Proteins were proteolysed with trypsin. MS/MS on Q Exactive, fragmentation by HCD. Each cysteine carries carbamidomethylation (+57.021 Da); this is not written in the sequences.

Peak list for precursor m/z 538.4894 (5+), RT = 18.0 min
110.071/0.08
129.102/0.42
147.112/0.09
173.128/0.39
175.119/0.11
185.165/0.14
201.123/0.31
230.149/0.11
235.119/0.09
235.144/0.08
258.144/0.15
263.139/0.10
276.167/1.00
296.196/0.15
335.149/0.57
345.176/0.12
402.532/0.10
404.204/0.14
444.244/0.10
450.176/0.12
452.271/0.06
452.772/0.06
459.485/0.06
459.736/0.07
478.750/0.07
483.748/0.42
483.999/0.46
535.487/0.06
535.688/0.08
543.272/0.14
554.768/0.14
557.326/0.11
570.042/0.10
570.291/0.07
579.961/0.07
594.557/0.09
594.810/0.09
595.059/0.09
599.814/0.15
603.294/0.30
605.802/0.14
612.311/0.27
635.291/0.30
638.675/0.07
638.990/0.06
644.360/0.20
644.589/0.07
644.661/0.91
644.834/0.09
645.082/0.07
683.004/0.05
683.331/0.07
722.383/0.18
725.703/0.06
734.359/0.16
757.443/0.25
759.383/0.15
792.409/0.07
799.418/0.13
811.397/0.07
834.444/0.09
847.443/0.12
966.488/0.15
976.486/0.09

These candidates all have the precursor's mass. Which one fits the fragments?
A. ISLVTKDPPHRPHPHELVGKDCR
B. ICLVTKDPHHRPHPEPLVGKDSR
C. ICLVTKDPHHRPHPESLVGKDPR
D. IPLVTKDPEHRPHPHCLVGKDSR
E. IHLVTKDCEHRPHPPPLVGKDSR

Choose A, ISLVTKDPPHRPHPHELVGKDCR. Tally of matched b and y ions: 19 for A, 2 for B, 1 for C, 2 for D and 2 for E.

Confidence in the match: 99%
Fragment annotation:
110.071 → imm. H
173.128 → a2
175.119 → y1
201.123 → b2
230.149 → int. TK
235.119 → int. PH
296.196 → b3-H2O
335.149 → y2
345.176 → int. TKD
404.204 → y10+++
444.244 → int. VTKD
450.176 → y3
579.961 → y14+++
605.802 → y10++
612.311 → y15+++
635.291 → y5
644.661 → y16+++
683.004 → y17+++
722.383 → int. PPHRPH
725.703 → y18+++
734.359 → y6
757.443 → b7
759.383 → y19+++
792.409 → y20+++
847.443 → y7
966.488 → y16++
976.486 → y8